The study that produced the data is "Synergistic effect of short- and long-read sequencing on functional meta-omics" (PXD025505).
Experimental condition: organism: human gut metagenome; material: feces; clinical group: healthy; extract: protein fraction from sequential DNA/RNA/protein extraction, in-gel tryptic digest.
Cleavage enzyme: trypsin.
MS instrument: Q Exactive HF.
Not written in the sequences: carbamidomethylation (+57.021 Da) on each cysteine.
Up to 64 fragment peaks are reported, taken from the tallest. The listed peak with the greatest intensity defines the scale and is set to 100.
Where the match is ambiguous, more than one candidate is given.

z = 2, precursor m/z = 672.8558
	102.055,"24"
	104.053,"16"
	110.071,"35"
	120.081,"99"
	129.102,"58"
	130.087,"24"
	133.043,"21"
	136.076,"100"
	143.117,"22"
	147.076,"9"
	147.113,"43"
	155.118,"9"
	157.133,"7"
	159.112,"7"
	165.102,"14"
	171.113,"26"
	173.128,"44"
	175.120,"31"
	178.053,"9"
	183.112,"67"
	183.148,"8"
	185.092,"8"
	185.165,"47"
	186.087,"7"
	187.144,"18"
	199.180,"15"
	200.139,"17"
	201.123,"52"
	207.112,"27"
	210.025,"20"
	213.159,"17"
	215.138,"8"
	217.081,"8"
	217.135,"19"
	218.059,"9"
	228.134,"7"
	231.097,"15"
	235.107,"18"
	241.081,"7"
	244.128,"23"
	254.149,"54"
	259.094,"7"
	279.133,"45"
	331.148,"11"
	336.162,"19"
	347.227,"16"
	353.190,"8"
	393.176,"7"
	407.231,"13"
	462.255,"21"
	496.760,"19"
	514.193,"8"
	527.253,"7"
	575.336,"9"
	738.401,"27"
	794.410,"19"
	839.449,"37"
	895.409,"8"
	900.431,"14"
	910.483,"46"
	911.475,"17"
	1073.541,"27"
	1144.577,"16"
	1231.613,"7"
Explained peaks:
- 129.102: y1-H2O
- 130.087: y1-NH3
- 136.076: immonium Y
- 147.113: y1
- 173.128: a2
- 183.112: b2-H2O
- 201.123: b2
- 207.112: internal AY-CO
- 235.107: internal AY
- 254.149: b3-H2O
- 347.227: y3
- 393.176: internal SAYA
- 462.255: y4
- 575.336: y5
- 738.401: y6
- 839.449: y7
- 910.483: y8
- 1073.541: y9
- 1144.577: y10
- 1231.613: y11
Proposed peptide: LSAYATYIDSIK
Match probability: 99%
Modified residues: none | Formula: C62H97N13O20 | Mass error: -0.2 ppm | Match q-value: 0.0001 | Precursor neutral mass: 1343.697 Da